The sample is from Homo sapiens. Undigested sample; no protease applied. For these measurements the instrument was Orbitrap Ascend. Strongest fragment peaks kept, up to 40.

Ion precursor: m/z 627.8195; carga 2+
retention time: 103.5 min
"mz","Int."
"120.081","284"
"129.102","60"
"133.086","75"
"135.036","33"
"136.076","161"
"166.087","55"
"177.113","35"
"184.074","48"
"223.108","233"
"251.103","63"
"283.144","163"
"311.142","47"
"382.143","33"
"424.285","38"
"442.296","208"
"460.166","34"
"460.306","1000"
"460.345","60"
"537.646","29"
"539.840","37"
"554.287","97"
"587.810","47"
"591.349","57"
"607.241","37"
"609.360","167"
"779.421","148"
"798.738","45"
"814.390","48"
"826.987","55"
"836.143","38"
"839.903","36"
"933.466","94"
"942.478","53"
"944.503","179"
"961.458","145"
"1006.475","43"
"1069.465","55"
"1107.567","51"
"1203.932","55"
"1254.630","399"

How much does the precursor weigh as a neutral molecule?
Mass (neutral) 1253.624 Da, computed as (m/z − 1.00728) × 2.

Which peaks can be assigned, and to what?
immonium F at 120.08 | immonium Y at 136.08 | y1 at 166.09 | a2 at 283.14 | b2 at 311.14 | y8²⁺ at 554.29 | b6 at 814.39 | a7 at 933.47 | y7 at 944.50 | b7 at 961.46 | y8 at 1107.57 | precursor at 1254.63

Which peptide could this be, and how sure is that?
1. FYAERFFKF (confidence 99%)